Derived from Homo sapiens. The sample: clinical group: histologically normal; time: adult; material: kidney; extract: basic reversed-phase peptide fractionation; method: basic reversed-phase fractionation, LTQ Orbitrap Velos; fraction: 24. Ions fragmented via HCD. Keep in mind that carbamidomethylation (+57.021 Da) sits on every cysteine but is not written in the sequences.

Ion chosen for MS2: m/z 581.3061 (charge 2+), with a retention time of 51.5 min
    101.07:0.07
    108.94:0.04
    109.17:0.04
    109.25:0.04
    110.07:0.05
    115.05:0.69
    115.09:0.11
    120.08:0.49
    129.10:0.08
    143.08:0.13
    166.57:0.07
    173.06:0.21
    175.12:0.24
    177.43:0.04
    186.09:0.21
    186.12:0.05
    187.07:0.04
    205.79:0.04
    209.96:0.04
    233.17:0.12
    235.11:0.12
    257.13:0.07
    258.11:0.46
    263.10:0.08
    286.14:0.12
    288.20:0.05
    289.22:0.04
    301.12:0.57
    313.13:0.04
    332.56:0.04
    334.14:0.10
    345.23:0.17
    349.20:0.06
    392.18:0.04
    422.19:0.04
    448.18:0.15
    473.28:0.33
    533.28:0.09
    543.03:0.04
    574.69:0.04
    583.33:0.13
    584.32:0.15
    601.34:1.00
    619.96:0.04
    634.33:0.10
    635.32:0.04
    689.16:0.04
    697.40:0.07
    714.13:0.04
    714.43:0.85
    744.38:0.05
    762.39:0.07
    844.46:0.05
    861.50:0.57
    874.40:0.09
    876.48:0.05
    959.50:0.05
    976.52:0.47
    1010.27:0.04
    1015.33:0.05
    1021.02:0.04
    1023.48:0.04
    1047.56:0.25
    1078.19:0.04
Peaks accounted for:
101.07: imm(Q)
115.05: b1
120.08: imm(F)
175.12: y1
186.09: b2
187.07: AD internal
235.11: DF-CO internal
257.13: QQ internal
263.10: DF internal
288.20: y2
301.12: b3
334.14: ADF internal
345.23: y3
349.20: y6-NH3++
448.18: b4
473.28: y4
584.32: y5-NH3
601.34: y5
697.40: y6-NH3
714.43: y6
861.50: y7
874.40: b8
959.50: y8-NH3
976.52: y8
1047.56: y9
Top hit: [Carbamyl]-AADFIQQGIR [99%]
PTMs: carbamylation on the N-terminus
Formula: C50H80N16O16
Calculated mass: 1160.5938 Da
Share of listed intensity explained: 71%
Bond coverage: 9 of 9
Protein: Dehydrogenase/reductase SDR family member 6 (BDH2, Q9BUT1)
Species: Homo sapiens
Precursor neutral mass: 1160.598 Da